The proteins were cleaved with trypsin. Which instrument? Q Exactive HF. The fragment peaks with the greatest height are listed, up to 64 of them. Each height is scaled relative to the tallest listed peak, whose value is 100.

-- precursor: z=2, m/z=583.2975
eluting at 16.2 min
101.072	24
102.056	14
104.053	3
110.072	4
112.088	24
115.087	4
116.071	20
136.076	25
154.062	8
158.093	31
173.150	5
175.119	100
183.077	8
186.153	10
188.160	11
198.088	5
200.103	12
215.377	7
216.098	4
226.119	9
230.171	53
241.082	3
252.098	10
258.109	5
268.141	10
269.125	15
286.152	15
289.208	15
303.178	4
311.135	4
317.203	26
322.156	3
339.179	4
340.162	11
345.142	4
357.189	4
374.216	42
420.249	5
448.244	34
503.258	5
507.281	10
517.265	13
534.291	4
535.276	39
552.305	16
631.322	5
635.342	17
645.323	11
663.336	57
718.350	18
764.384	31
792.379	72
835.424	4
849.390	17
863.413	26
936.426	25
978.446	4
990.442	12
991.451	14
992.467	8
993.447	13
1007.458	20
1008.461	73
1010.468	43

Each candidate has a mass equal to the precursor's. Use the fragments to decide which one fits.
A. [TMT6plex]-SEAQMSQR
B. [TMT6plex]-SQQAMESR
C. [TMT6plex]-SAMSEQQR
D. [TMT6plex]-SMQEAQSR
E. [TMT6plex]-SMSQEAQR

E, i.e. [TMT6plex]-SMSQEAQR. Looking at matched b and y ions, we get 5 for A, 3 for B, 5 for C, 5 for D and 13 for E.

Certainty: firm
Fragment assignments: [(101.07, "imm(Q)"), (102.06, "imm(E)"), (104.05, "imm(M)"), (112.09, "imm(R-NH3)"), (158.09, "y1-NH3"), (175.12, "y1"), (198.09, "int. SQ-H2O"), (200.10, "int. AQ"), (216.10, "int. SQ"), (230.17, "intact tag"), (258.11, "int. QE"), (286.15, "y2-NH3"), (289.21, "a1"), (303.18, "y2"), (317.20, "b1"), (345.14, "int. SQE"), (357.19, "y3-NH3"), (374.22, "y3"), (420.25, "a2"), (448.24, "b2"), (503.26, "y4"), (507.28, "a3"), (517.27, "b3-H2O"), (535.28, "b3"), (631.32, "y5"), (635.34, "a4"), (645.32, "b4-H2O"), (663.34, "b4"), (718.35, "y6"), (764.38, "a5"), (792.38, "b5"), (835.42, "a6"), (849.39, "y7"), (863.41, "b6")]